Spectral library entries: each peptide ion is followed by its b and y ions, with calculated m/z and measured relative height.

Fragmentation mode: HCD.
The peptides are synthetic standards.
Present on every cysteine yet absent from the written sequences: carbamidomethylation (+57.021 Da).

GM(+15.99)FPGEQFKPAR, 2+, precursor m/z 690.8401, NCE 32
    175.119	14 = y1
    205.064	49 = b2
    343.209	36 = y3
    352.133	8 = b3
    438.240	3 = y7(2+)
    466.751	8 = y8(2+)
    471.304	11 = y4
    515.277	100 = y9(2+)
    588.812	34 = y10(2+)
    618.372	12 = y5
    746.431	16 = y6
    875.473	6 = y7
    932.495	26 = y8
    1029.548	98 = y9
    1176.616	20 = y10

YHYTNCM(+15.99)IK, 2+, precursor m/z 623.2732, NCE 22
    147.113	3 = y1
    301.130	87 = b2
    464.193	17 = b3
    541.742	38 = y8(2+)
    565.241	4 = b4
    567.263	2 = y4
    679.283	2 = b5
    681.306	6 = y5
    782.354	23 = y6
    945.417	100 = y7
    1099.434	3 = b8

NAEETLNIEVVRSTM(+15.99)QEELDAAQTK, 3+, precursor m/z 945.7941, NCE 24
    186.087	60 = b2
    315.130	40 = b3
    444.173	40 = b4
    545.220	40 = b5
    640.295	20 = y11(2+)
    812.386	20 = y14(2+)
    861.920	40 = y15(2+)
    911.454	40 = y16(2+)
    975.975	100 = y17(2+)
    1032.518	40 = y18(2+)
    1089.539	100 = y19(2+)
    1146.081	80 = y20(2+)
    1196.605	80 = y21(2+)
    1261.126	80 = y22(2+)
    1325.647	60 = y23(2+)

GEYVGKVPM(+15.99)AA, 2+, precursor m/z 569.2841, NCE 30
    161.092	14 = y2
    187.071	32 = b2
    350.135	61 = b3
    405.180	99 = y4
    415.724	4 = b8(2+)
    449.203	6 = b4
    476.252	6 = y9(2+)
    504.249	7 = y5
    689.365	100 = y7
    733.388	20 = b7
    788.433	36 = y8
    951.497	13 = y9
    977.476	5 = b9

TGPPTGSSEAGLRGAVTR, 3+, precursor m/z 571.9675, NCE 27
    256.129	6 = b3
    450.772	6 = y9(2+)
    602.326	3 = y12(2+)
    630.836	15 = y13(2+)
    681.360	18 = y14(2+)
    729.887	100 = y15(2+)
    778.413	12 = y16(2+)

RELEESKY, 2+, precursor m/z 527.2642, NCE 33
    182.081	32 = y1
    286.151	4 = b2
    310.176	15 = y2
    397.208	13 = y3
    399.235	10 = b3
    436.727	2 = b7(2+)
    526.251	8 = y4
    528.278	34 = b4
    657.320	86 = b5
    744.352	100 = b6
    872.447	24 = b7

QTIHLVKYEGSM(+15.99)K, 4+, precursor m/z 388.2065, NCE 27
    147.113	24 = y1
    191.094	2 = y3(2+)
    294.148	9 = y2
    357.523	5 = y9(3+)
    365.657	7 = y6(2+)
    381.180	12 = y3
    403.210	100 = y10(3+)
    429.705	32 = y7(2+)
    438.202	47 = y4
    440.904	43 = y11(3+)
    474.587	28 = y12(3+)
    479.239	31 = y8(2+)
    492.287	1 = b8(2+)
    535.781	44 = y9(2+)
    567.244	23 = y5
    604.311	34 = y10(2+)
    628.835	1 = b11(2+)
    692.409	4 = b6
    730.308	32 = y6
    858.403	8 = y7
    957.471	3 = y8

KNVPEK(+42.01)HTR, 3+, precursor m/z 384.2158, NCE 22
    175.119	4 = y1
    207.116	10 = y3(2+)
    243.145	1 = b2
    276.167	18 = y2
    292.169	47 = y4(2+)
    342.214	12 = b3
    405.217	100 = y6(2+)
    413.226	25 = y3
    438.240	4 = b7(2+)
    439.266	3 = b4
    454.751	31 = y7(2+)
    488.764	1 = b8(2+)
    511.773	29 = y8(2+)
    568.309	17 = b5
    583.331	9 = y4
    712.374	5 = y5
    738.414	3 = b6
    809.426	36 = y6